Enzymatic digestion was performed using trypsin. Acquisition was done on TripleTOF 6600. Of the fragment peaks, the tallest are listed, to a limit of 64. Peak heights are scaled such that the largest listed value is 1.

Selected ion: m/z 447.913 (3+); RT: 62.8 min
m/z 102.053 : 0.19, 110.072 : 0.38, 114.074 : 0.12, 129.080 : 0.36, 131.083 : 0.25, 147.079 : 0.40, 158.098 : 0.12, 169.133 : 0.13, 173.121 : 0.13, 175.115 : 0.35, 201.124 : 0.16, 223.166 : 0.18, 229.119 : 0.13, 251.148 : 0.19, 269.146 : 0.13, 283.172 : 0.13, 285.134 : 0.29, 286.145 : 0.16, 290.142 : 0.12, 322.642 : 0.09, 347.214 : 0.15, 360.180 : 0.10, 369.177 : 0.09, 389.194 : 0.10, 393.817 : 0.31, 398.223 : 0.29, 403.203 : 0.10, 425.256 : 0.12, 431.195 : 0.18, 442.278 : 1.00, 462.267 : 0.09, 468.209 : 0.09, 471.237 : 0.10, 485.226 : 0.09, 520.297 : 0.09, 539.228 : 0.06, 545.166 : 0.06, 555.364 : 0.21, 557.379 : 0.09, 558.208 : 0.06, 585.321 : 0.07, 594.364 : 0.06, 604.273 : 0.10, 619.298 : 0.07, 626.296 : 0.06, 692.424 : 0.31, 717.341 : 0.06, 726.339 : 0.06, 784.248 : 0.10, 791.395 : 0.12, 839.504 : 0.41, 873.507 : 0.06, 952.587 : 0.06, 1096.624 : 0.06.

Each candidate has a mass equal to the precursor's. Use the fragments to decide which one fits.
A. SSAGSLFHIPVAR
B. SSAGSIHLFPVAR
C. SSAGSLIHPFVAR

A - SSAGSLFHIPVAR. In terms of matched b and y ions, the counts are 7 for A, 5 for B and 4 for C.

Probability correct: 99%
Peak assignments:
442.278,y(4)+
555.364,y(5)+
692.424,y(6)+
839.504,y(7)+
952.587,y(8)+
520.297,y(9)++
1096.624,y(10)+
425.256,y(4)-NH3+
485.226,b(6)-H2O+
398.223,int LFH
110.072,imm(H)